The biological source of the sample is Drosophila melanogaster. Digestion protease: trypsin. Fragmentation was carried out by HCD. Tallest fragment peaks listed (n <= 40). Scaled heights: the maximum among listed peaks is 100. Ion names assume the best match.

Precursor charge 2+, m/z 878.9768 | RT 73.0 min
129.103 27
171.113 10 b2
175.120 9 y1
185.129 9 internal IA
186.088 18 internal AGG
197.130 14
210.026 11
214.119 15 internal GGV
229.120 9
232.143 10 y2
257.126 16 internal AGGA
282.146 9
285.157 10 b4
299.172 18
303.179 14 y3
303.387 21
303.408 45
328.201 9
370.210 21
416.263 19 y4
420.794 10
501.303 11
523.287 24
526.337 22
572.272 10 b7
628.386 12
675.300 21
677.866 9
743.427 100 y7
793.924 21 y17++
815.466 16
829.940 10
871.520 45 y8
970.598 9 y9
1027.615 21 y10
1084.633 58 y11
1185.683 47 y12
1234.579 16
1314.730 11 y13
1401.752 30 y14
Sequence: VAGGASETGGVKPMVIAGR
Reliability: firm
Modifications: none; Elemental formula: C74H129N23O24S; Explained intensity: 59%; Bond coverage: 14 of 18; Measured neutral mass: 1755.939 Da